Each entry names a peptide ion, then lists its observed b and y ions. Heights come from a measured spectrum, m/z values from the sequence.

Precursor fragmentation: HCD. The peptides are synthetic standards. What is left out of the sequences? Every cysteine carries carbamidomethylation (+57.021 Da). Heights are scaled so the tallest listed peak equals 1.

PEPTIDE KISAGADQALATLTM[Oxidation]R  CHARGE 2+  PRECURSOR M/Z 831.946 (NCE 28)
175.119=0.50 <y(1)>,242.186=0.50 <b(2)>,528.314=0.25 <b(6)>,637.334=0.50 <y(5)>,643.341=0.75 <b(7)>
708.371=1.00 <y(6)>,821.455=0.50 <y(7)>,842.437=0.25 <b(9)>,892.492=0.50 <y(8)>,955.521=0.50 <b(10)>
1020.551=0.75 <y(9)>,1135.578=0.50 <y(10)>,1206.615=0.25 <y(11)>,1263.636=0.50 <y(12)>,1421.705=0.50 <y(14)>

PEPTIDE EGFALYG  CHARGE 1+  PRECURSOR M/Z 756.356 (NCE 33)
187.071=0.12 <b(2)>,239.103=0.34 <y(2)>,334.140=0.69 <b(3)>,352.187=0.11 <y(3)>,405.177=1.00 <b(4)>
423.224=0.03 <y(4)>,518.261=0.47 <b(5)>,570.292=0.01 <y(5)>,681.324=0.12 <b(6)>

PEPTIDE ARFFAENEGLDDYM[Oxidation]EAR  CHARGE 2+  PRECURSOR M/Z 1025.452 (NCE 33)
175.119=0.37 <y(1)>,228.146=0.13 <b(2)>,246.156=0.37 <y(2)>,375.199=0.08 <y(3)>,522.282=0.08 <b(4)>
593.319=0.06 <b(5)>,685.297=0.21 <y(5)>,722.362=0.17 <b(6)>,800.324=0.12 <y(6)>,836.405=0.08 <b(7)>
965.448=0.21 <b(8)>,1022.469=0.10 <b(9)>,1135.553=0.10 <b(10)>,1250.580=0.50 <b(11)>,1365.607=1.00 <b(12)>
1528.670=0.10 <b(13)>

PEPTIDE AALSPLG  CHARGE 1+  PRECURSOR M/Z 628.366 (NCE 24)
189.123=0.02 <y(2)>,256.166=0.02 <b(3)>,286.176=1.00 <y(3)>,343.198=0.14 <b(4)>,373.208=0.19 <y(4)>
440.250=0.05 <b(5)>,486.292=0.05 <y(5)>,553.334=0.12 <b(6)>

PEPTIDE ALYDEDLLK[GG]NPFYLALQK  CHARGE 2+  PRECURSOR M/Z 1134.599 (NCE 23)
185.128=0.02 <b(2)>,275.171=0.13 <y(2)>,388.255=0.16 <y(3)>,459.293=0.29 <y(4)>,463.219=0.05 <b(4)>
572.377=0.23 <y(5)>,592.261=0.06 <b(5)>,707.288=0.22 <b(6)>,735.440=0.15 <y(6)>,820.372=0.38 <b(7)>
838.972=0.03 <y(13)(2+)>,848.914=0.02 <b(13)(2+)>,903.493=0.09 <y(14)(2+)>,905.457=0.06 <b(14)(2+)>,933.456=0.38 <b(8)>
940.975=0.04 <b(15)(2+)>,961.007=0.16 <y(15)(2+)>,979.561=0.66 <y(8)>,997.517=0.04 <b(16)(2+)>,1042.539=0.27 <y(16)(2+)>
1061.546=0.10 <b(17)(2+)>,1093.604=1.00 <y(9)>,1175.594=0.64 <b(9)>,1289.637=0.34 <b(10)>,1335.742=0.53 <y(10)>
1448.826=0.23 <y(11)>,1533.758=0.06 <b(12)>,1561.910=0.10 <y(12)>,1676.937=0.07 <y(13)>,1696.822=0.07 <b(13)>
1809.906=0.07 <b(14)>,1880.943=0.06 <b(15)>

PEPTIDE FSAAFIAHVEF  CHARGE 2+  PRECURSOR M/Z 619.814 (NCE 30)
166.086=0.75 <y(1)>,235.108=1.00 <b(2)>,295.129=0.05 <y(2)>,306.145=0.56 <b(3)>,377.182=0.47 <b(4)>
394.197=0.03 <y(3)>,423.219=0.06 <b(8)(2+)>,431.727=0.06 <y(7)(2+)>,524.250=0.09 <b(5)>,531.256=0.73 <y(4)>
537.274=0.05 <b(10)(2+)>,602.293=0.70 <y(5)>,637.334=0.05 <b(6)>,715.377=0.58 <y(6)>,845.430=0.12 <b(8)>
862.446=0.88 <y(7)>,933.483=0.64 <y(8)>,944.499=0.11 <b(9)>,1004.520=0.81 <y(9)>,1073.542=0.25 <b(10)>
1091.552=0.45 <y(10)>

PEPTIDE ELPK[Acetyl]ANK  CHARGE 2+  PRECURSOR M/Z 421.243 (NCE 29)
147.113=0.07 <y(1)>,243.134=0.09 <b(2)>,291.168=0.04 <b(5)(2+)>,300.179=0.47 <y(5)(2+)>,356.721=0.01 <y(6)(2+)>
502.298=0.11 <y(4)>,581.329=0.04 <b(5)>,599.351=1.00 <y(5)>